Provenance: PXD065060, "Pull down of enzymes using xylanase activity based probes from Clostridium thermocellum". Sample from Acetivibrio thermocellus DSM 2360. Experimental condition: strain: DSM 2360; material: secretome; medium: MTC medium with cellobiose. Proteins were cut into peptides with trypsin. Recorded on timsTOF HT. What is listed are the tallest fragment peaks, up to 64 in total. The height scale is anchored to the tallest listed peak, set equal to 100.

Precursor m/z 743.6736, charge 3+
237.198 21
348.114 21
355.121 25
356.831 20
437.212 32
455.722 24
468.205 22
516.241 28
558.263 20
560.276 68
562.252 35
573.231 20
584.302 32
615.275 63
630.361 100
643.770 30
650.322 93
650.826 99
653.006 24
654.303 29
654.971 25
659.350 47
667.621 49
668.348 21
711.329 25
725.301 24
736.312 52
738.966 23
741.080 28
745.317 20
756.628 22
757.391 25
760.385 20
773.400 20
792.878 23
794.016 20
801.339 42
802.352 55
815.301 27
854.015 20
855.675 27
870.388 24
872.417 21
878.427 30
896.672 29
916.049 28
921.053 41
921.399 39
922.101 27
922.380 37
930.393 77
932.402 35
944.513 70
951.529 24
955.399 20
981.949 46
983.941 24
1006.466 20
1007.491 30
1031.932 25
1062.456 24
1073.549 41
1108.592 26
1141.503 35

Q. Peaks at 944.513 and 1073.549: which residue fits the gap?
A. With a residue mass of 129.043, glutamate (E) matches the gap of 129.036.

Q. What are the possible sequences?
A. GHC(+57.02)IFWEPEEWQPSWLK, near certain, 99%

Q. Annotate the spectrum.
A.
630.36 y5
944.51 y7
1073.55 y8
650.32 y10^2
355.12 b3
468.21 b4
615.28 b5
801.34 b6
930.39 b7
736.31 b11^2
872.42 y13-H2O^2
573.23 internal-EEWQ
650.83 y10^2 13C

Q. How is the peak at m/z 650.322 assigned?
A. The ion y10^2 gives the peak at m/z 650.322; it corresponds to the last 10 residues (PEEWQPSWLK), charge 2+.